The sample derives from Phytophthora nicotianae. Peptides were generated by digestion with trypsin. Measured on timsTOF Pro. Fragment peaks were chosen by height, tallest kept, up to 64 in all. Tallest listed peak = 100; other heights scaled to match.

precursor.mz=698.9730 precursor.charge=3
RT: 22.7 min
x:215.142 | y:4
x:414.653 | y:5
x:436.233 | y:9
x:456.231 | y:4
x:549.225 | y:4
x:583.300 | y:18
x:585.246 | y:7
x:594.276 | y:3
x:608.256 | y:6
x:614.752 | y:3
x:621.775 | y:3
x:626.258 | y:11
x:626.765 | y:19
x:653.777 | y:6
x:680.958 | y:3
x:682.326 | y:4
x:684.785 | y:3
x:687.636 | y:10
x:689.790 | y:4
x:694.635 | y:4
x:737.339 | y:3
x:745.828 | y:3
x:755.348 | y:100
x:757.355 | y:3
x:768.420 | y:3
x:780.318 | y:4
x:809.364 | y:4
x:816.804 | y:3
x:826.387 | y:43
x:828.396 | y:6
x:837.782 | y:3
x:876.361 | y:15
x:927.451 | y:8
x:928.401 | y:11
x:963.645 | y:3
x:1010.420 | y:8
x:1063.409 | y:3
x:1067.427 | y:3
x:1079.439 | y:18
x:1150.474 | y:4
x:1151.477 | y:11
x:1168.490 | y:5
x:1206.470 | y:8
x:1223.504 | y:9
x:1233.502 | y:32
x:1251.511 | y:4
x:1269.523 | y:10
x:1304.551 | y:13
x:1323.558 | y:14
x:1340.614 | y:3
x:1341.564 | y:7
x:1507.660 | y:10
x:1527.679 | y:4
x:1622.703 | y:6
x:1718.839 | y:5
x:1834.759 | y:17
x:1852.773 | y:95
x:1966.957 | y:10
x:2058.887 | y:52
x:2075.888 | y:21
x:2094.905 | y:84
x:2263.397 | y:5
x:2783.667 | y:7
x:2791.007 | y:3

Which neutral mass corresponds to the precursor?
Result 2093.897 Da; calc: (m/z − 1.00728) × 3.

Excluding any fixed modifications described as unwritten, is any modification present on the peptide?
Negative.

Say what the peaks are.
436.233 -> y3, 583.300 -> y4, 755.348 -> y6, 826.387 -> y7, 1507.660 -> y14, 1622.703 -> y15, 876.361 -> y16^2, 1852.773 -> y17, 549.225 -> b10^2, 1168.490 -> b11, 1269.523 -> b12, 737.339 -> y6-H2O, 809.364 -> y7-NH3, 745.828 -> y14-NH3^2, 1834.759 -> y17-H2O, 1079.439 -> b10-H2O, 1150.474 -> b11-H2O, 1251.511 -> b12-H2O, 626.258 -> b12-H2O^2, 215.142 -> a2, 2094.905 -> precursor

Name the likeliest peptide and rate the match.
EITEDEHGGEATAGDFFNR
Estimated confidence: confident
Other candidates: -

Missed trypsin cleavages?
Missed sites: 0.

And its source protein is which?
Uncharacterized protein (AM588_10008086, A0A0W8DEF1), residues 64 to 82; the same sequence is also encoded elsewhere (other genes: 5).